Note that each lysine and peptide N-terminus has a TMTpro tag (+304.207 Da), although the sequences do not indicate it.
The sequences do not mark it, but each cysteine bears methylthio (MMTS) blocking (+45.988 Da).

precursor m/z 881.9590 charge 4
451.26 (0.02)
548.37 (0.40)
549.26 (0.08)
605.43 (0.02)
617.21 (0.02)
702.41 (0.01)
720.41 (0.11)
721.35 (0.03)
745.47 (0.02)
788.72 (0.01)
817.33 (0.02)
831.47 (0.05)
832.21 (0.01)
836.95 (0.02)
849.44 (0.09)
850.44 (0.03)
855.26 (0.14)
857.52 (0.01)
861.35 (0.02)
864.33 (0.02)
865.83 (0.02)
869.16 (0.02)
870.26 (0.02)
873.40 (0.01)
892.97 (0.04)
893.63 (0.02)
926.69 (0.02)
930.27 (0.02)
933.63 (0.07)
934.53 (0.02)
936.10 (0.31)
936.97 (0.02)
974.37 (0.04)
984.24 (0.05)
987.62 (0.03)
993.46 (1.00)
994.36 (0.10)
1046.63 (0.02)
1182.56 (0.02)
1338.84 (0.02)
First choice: THTDSSEKELEPEAAEEALEN(deam)GPK 98%
Mods: deamidation on N21
Formula: C132[13C]21H245N31[15N]6O56
Calculated mass: 3523.7988 Da
Mass error: +2.3 ppm
Bonds covered: 5 of 23
Organism: Homo sapiens
Ions assigned: 548.37 -> y2+, 549.26 -> y2+ 13C, 720.41 -> y4+, 721.35 -> y4+ 13C, 831.47 -> y5-H2O+, 849.44 -> y5+, 850.44 -> y5+ 13C, 855.26 -> b18+++, 892.97 -> b19+++, 936.10 -> b20+++, 974.37 -> b21+++, 993.46 -> b22+++

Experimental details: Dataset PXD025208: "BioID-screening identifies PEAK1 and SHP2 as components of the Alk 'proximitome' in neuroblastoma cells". The sample originates from Homo sapiens. Sample details: strain: neuroblastoma cell line expressing inducible ALK-BirA*; material: cells; extract: streptavidin pull-down of biotinylated proteins. Proteins were cut into peptides with trypsin. For these measurements the instrument was Orbitrap Fusion Lumos and fragmentation was done by CID. Fragment tolerance: 0.5 m/z.